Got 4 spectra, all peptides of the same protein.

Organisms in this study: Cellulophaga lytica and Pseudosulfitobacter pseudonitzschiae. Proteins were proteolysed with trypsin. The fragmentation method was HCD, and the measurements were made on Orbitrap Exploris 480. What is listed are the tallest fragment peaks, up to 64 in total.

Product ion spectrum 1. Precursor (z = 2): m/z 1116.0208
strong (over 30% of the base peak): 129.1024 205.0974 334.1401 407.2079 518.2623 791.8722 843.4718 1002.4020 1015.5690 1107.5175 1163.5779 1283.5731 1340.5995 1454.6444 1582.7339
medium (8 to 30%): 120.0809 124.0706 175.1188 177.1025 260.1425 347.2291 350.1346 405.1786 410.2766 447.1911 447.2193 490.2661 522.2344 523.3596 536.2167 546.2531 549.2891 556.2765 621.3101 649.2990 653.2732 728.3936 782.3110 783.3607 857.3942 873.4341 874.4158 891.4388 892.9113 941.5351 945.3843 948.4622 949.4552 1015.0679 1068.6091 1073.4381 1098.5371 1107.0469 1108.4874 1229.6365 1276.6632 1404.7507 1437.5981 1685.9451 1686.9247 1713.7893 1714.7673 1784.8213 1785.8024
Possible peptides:
- GFEIAMKNGPLAGYEMDTMR | 99%
Matched peaks: 120.0809 is immonium F, 175.1188 is y1, 177.1025 is a2, 205.0974 is b2, 260.1425 is internal MK, 334.1401 is b3, 350.1346 is internal GYE, 407.2079 is y3, 447.2193 is b4, 490.2661 is a5, 518.2623 is b5, 522.2344 is y4, 621.3101 is a6, 649.2990 is b6, 653.2732 is y5, 782.3110 is y6, 783.3607 is y14-NH3(2+), 791.8722 is y14(2+), 857.3942 is y15(2+), 873.4341 is b8-H2O, 874.4158 is b8-NH3, 891.4388 is b8, 892.9113 is y16(2+), 945.3843 is y7, 948.4622 is b9, 949.4552 is y17(2+), 1002.4020 is y8, 1073.4381 is y9, 1107.5175 is p-NH3(2+), 1229.6365 is b12, 1283.5731 is y11, 1340.5995 is y12, 1437.5981 is y13-NH3, 1454.6444 is y13, 1582.7339 is y14, 1713.7893 is y15, 1784.8213 is y16

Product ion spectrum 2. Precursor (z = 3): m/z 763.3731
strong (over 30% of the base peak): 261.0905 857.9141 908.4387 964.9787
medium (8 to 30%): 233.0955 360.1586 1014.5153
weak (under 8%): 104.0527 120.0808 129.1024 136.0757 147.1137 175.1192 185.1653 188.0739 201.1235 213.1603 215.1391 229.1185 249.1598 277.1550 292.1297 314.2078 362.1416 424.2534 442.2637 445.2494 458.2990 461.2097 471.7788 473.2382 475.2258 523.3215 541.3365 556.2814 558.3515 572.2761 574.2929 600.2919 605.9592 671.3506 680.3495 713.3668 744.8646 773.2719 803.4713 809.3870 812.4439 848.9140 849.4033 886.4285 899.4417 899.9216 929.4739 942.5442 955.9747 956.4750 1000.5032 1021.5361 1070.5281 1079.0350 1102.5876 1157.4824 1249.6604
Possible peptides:
- MEVLTPEENMGDIVGDLNRR | 99%
Matched peaks: 104.0527 is immonium M, 175.1192 is y1, 185.1653 is internal VL-CO, 201.1235 is internal EV-CO, 213.1603 is internal VL, 215.1391 is internal LT, 229.1185 is internal EV, 233.0955 is a2, 261.0905 is b2, 314.2078 is internal VLT, 360.1586 is b3, 445.2494 is a4, 471.7788 is y8(2+), 473.2382 is b4, 556.2814 is b5-H2O, 558.3515 is y4, 574.2929 is b5, 671.3506 is b6, 680.3495 is y12(2+), 713.3668 is y6-NH3, 744.8646 is y13(2+), 809.3870 is y14(2+), 812.4439 is y7-NH3, 848.9140 is y15-H2O(2+), 849.4033 is y15-NH3(2+), 857.9141 is y15(2+), 899.9216 is y16-NH3(2+), 908.4387 is y16(2+), 942.5442 is y8, 955.9747 is y17-H2O(2+), 956.4750 is y17-NH3(2+), 964.9787 is y17(2+), 1014.5153 is y18(2+), 1070.5281 is y19-NH3(2+), 1079.0350 is y19(2+), 1157.4824 is b10-NH3

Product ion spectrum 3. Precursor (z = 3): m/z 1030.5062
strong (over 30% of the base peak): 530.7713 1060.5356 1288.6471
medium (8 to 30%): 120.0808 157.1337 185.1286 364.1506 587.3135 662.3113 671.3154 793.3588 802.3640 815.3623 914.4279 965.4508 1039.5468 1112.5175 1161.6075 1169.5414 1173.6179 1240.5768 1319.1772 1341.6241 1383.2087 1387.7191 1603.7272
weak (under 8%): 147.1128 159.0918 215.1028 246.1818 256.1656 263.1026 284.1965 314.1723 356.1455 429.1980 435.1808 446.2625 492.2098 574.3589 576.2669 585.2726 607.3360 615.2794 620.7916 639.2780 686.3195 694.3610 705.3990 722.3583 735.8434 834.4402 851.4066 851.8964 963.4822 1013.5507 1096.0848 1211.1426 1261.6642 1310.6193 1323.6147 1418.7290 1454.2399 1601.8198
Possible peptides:
- AIVWHDENFGATFDVVDIPEEMKAEVK | 99%
Matched peaks: 120.0808 is immonium F, 147.1128 is y1, 157.1337 is a2, 159.0918 is immonium W, 185.1286 is b2, 215.1028 is internal DV, 246.1818 is y2, 263.1026 is internal FD, 284.1965 is b3, 314.1723 is internal DVV, 356.1455 is internal PEE, 364.1506 is internal TFD, 429.1980 is internal DVVD, 446.2625 is y4, 530.7713 is y9(2+), 574.3589 is y5, 576.2669 is b10-H2O(2+), 585.2726 is b10(2+), 587.3135 is y10(2+), 607.3360 is b5, 615.2794 is internal PEEMK, 620.7916 is b11(2+), 662.3113 is b12-H2O(2+), 671.3154 is b12(2+), 686.3195 is internal PEEMKA, 694.3610 is y12(2+), 705.3990 is y6, 722.3583 is b6, 735.8434 is b13-H2O(2+), 793.3588 is b14-H2O(2+), 802.3640 is b14(2+), 834.4402 is y7, 851.4066 is b7, 851.8964 is b15(2+), 963.4822 is y8, 965.4508 is b8, 1060.5356 is y9, 1112.5175 is b9, 1169.5414 is b10, 1173.6179 is y10, 1240.5768 is b11, 1288.6471 is y11, 1310.6193 is y23(2+), 1323.6147 is b12-H2O, 1341.6241 is b12, 1387.7191 is y12, 1601.8198 is y14, 1603.7272 is b14

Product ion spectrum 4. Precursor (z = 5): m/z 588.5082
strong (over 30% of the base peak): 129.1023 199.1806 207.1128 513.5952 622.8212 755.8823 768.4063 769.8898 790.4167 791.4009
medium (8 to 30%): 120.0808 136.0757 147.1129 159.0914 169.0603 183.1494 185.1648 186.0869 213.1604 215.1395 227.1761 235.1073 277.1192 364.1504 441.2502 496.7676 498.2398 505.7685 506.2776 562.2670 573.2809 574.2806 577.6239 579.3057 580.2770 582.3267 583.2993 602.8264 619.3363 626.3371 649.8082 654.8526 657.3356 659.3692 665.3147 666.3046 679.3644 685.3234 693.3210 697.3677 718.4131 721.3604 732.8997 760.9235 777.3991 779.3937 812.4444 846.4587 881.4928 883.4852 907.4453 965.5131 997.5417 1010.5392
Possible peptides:
- IVLKDGSFHPVDSDALSFELAAKMGYK | 99%
Matched peaks: 120.0808 is immonium F, 129.1023 is y1-H2O, 136.0757 is immonium Y, 147.1129 is y1, 185.1648 is a2, 213.1604 is b2, 364.1504 is internal SFE, 441.2502 is y8(2+), 496.7676 is y9-H2O(2+), 498.2398 is y4, 505.7685 is y9(2+), 579.3057 is y10(2+), 622.8212 is y11(2+), 626.3371 is y5, 654.8526 is b12(2+), 679.3644 is y12(2+), 697.3677 is y6, 755.8823 is b14(2+), 768.4063 is y7, 791.4009 is b15(2+), 881.4928 is y8, 997.5417 is b9, 1010.5392 is y9

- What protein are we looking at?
  Elongation factor G (fusA, F0REZ0, Cellulophaga lytica).

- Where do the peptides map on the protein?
  AIVWHDENFGATFDVVDIPEEMKAEVK (194-220), GFEIAMKNGPLAGYEMDTMR (559-578), IVLKDGSFHPVDSDALSFELAAKMGYK (579-605), MEVLTPEENMGDIVGDLNRR (622-641).

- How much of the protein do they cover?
  Covered residues: 94/710 (13%).